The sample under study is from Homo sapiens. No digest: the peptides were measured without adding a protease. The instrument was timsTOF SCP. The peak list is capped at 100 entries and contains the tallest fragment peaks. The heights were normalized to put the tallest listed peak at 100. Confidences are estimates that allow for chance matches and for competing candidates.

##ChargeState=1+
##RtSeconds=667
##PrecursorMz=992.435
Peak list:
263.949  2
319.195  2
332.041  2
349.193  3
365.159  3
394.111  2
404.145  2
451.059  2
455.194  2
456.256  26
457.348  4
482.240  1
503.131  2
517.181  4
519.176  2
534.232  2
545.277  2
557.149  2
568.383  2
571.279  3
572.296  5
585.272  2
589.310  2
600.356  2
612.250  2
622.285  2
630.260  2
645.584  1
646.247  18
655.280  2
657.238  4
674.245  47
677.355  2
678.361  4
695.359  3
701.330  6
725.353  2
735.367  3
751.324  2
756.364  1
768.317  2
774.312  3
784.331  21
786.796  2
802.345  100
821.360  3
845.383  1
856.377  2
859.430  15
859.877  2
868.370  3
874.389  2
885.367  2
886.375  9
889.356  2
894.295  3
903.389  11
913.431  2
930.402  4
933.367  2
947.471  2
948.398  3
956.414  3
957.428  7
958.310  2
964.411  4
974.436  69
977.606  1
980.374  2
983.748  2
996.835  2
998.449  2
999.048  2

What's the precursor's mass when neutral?
That works out to 991.428 Da: (m/z − 1.00728) × 1.

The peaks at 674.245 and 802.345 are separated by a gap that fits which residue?
The peaks are 128.100 apart, matching lysine (K) with residue mass 128.095.

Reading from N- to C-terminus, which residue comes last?
The residue is alanine (A).

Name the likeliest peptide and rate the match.
  EYEDHKTA 99%

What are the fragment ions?
y3 +KTA = 319.20, y4 +H = 456.26, y5 +D = 571.28, b5 = 674.25, b6 +K = 802.35, b7 +T = 903.39, y7-H2O = 845.38, b4-H2O = 519.18, b6-H2O = 784.33, b7-H2O = 885.37, b7-NH3 = 886.38, a5 = 646.25, precursor-H2O = 974.44, DHKT internal = 482.24